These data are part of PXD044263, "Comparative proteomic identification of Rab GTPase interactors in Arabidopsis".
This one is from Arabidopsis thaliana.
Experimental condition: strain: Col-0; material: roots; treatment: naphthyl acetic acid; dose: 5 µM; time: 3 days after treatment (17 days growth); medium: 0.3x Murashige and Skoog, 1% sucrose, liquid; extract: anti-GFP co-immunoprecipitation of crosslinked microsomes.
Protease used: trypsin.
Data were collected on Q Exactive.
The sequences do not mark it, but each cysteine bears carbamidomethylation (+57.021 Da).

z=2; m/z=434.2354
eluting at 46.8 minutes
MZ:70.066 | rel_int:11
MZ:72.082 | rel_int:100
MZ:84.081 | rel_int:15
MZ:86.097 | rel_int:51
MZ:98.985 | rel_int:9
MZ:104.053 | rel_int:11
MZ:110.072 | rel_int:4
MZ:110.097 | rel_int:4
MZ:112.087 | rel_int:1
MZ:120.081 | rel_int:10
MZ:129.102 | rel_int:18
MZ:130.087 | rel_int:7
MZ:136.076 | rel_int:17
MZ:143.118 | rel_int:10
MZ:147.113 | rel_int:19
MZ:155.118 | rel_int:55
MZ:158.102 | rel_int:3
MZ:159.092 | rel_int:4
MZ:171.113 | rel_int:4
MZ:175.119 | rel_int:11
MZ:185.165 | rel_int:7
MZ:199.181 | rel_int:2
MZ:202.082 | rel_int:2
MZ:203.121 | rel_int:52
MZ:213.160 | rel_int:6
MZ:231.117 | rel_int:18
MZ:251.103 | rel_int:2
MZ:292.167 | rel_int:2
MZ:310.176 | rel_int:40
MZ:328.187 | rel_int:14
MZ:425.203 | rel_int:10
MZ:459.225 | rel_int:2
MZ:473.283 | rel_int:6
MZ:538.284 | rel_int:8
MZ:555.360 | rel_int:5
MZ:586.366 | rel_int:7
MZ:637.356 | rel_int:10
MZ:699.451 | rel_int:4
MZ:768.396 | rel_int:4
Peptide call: VMVLDYK (confident)
Modifications: none
Formula: C40H66N8O11S
Calculated monoisotopic mass: 866.4572 Da
Error: -1.1 ppm
Explained intensity: 73%
Cleavages seen: 6 of 6
Protein match: Probable metal-nicotianamine transporter YSL6 (YSL6, Q6R3K6)
Location: 179-185
Organism: Arabidopsis thaliana
Labelled peaks: [(72.082, "imm(V)"), (84.081, "imm(K-NH3)"), (86.097, "imm(L/I)"), (104.053, "imm(M)"), (129.102, "y1-H2O"), (130.087, "y1-NH3"), (136.076, "imm(Y)"), (147.113, "y1"), (185.165, "VL-CO internal"), (203.121, "a2"), (213.160, "VL internal"), (231.117, "b2"), (292.167, "y2-H2O"), (310.176, "y2"), (328.187, "VLD internal"), (425.203, "y3"), (459.225, "MVLD internal"), (538.284, "y4"), (637.356, "y5"), (768.396, "y6")]